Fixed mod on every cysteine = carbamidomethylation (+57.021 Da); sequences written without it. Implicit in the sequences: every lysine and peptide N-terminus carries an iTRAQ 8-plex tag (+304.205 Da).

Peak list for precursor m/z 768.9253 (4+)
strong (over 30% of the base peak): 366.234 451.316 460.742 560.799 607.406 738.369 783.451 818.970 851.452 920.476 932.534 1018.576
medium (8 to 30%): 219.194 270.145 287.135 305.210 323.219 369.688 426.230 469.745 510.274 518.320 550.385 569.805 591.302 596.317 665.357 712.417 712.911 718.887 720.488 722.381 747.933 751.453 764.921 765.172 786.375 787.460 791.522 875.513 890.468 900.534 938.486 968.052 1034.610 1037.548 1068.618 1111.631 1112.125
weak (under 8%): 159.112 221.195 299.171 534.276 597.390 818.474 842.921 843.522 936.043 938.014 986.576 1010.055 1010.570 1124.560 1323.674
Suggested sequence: GGDGFISVTANIAAAAM[+15.9949]KDLVTAVR (0.99)
Modified residues: oxidation on M17; Theoretical neutral mass: 3071.6899 Da; Matched intensity: 49%; Backbone bonds with an ion: 13 of 24; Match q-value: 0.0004; Protein match: 4-hydroxy-tetrahydrodipicolinate synthase (PTTT1_LOCUS53308, A0A8J9TFA1); Position in protein: 198-222; Protein's organism: Phaeodactylum tricornutum; Order taken from the database: G1-D3, A16-R25
Peak annotations: 818.97 -> y13 2+ | 738.37 -> b5 | 783.45 -> y12 2+ | 932.53 -> y15 2+ | 1018.58 -> y17 2+ | 851.45 -> b6 | 920.48 -> b7-H2O | 968.05 -> y16 2+ | 1037.55 -> b8 | 1112.13 -> y19 2+ M+1 | 938.49 -> b7 | 875.51 -> y14 2+ | 591.30 -> b4 | 747.93 -> y11 2+ | 287.14 -> internal TAN | 1111.63 -> y19 2+ | 900.53 -> y15-CH4SO 2+ | 305.21 -> whole tag | 751.45 -> y12-CH4SO 2+ | 712.42 -> y10 2+ | 1323.67 -> b11 | 299.17 -> internal ANI | 986.58 -> y17-CH4SO 2+ | 1010.06 -> y17-NH3 2+ | 534.28 -> b3

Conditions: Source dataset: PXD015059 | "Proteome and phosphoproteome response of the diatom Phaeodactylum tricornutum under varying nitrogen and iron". Organism: Phaeodactylum tricornutum. The sample: material: cells. The peptides come from proteins digested with trypsin. Spectra were acquired on LTQ Orbitrap Velos.